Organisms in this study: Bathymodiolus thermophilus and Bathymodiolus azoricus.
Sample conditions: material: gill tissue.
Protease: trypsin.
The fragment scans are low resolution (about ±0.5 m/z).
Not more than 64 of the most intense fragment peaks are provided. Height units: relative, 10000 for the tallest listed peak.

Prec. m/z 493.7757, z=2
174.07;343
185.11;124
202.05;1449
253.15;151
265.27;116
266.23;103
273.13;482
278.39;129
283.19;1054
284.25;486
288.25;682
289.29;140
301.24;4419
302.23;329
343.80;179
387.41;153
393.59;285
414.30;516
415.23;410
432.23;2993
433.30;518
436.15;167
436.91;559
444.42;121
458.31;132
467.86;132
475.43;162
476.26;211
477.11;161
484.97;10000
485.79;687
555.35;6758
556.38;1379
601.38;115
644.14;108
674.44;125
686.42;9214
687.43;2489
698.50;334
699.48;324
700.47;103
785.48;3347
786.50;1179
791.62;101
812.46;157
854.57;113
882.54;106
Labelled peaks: a2 at 174.07 | b2 at 202.05 | a3 at 273.13 | b3-18 at 283.19 | y2 at 288.25 | b3 at 301.24 | b4-18 at 414.30 | b4 at 432.23 | b4 13C at 433.30 | y8^2+ at 436.91 | precursor-18^2+ at 484.97 | y5 at 555.35 | y5 13C at 556.38 | y6 at 686.42 | y6 13C at 687.43 | y7 at 785.48 | y7 13C at 786.50
Ranked matches: {"NSVMPAVIR": 0.99}
PTMs: none | Calculated mass: 985.5379 Da | Mass error: -1.1 ppm | Matched intensity: 89% | Backbone bonds with an ion: 5 of 8 | Measured neutral mass: 985.537 Da